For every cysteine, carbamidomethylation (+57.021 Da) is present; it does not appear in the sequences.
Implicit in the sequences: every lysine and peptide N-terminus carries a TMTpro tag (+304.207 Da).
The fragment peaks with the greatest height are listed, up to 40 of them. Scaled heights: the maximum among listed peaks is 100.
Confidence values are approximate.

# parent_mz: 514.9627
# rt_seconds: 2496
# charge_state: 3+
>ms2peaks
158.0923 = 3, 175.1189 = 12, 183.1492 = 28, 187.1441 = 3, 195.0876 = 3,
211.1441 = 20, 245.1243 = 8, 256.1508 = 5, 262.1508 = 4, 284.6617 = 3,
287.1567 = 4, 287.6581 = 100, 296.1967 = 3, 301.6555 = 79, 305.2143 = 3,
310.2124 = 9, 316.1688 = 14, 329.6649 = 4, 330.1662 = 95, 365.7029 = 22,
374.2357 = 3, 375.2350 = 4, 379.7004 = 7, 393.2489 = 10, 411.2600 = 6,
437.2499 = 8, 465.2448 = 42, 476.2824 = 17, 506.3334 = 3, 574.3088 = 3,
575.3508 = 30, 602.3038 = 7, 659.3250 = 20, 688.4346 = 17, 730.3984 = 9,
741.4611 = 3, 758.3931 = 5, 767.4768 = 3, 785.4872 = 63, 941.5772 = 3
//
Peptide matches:
  CHGVPLVTISR, 0.99
Mods: only the fixed ones
Chemical formula: C61[13C]7H116N18[15N]2O18S
Error: -0.6 ppm
Intensity explained: 76%
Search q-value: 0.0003
Measured neutral mass: 1541.866 Da
Assignments:
ion	m/z
y1	175.1189
y2	262.1508
y3	375.2350
y4	476.2824
y5	575.3508
y6	688.4346
y7	785.4872
y7^2	393.2489
y9	941.5772
b1	465.2448
b2	602.3038
b2^2	301.6555
b3	659.3250
b3^2	330.1662
b4	758.3931
b4^2	379.7004
y1-17	158.0923
y2-17	245.1243
y7-18	767.4768
a1	437.2499
a2	574.3088
a4	730.3984
internal PL-28	183.1492
internal HG	195.0876
internal PL	211.1441
internal VPL	310.2124
internal PLVT	411.2600
whole tag	305.2143

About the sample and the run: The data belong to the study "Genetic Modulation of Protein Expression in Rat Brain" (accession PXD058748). The biological material was derived from Rattus norvegicus. Sample conditions: material: whole brain. The protease here was trypsin. The spectra come from Orbitrap Fusion, and fragmentation was by HCD.